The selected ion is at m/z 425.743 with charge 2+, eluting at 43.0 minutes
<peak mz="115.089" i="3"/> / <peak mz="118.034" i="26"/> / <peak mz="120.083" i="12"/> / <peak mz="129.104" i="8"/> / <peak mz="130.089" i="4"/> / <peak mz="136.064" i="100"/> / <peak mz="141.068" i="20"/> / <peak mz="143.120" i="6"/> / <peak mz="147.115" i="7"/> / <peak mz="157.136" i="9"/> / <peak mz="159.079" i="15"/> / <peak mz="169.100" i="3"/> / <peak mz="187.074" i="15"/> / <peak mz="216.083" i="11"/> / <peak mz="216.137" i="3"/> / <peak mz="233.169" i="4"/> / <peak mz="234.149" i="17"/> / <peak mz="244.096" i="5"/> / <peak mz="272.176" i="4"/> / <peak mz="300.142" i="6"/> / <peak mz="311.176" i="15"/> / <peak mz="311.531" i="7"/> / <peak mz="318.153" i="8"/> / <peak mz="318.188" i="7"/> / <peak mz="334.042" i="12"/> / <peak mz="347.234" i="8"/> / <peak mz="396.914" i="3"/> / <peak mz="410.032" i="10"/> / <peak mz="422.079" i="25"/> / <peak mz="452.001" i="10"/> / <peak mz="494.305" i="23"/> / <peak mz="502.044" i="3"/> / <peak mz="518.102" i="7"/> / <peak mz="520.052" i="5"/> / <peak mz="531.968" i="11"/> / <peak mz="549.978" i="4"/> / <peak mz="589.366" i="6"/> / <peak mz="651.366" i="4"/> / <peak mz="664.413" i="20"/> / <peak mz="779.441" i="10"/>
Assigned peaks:
m/z 494.31: y4
m/z 664.41: y6
m/z 234.15: y2
m/z 187.07: b2
m/z 159.08: a2
m/z 120.08: imm F
m/z 779.44: y7
m/z 347.23: y3
m/z 129.10: y1-H2O
m/z 318.19: int(GIF)
m/z 147.12: y1
m/z 244.10: b3
m/z 130.09: y1-NH3
m/z 216.14: y2-H2O
Suggested sequence: ADGIFLSK
Confidence: 99%
Competing matches: n/a
Molecular formula: C39H63N9O12 | Calculated monoisotopic mass: 849.4596 Da | Explained intensity: 32% | Bonds covered: 7 of 7 | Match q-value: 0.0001 | Neutral mass: 849.471 Da | Stretches of unproven order: none

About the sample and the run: Recorded for this sample: material: bacterial cells; medium: meat simulation medium; time: exponential growth phase. The proteins had been digested by trypsin. Instrument and fragmentation method: Q Exactive HF-X, HCD.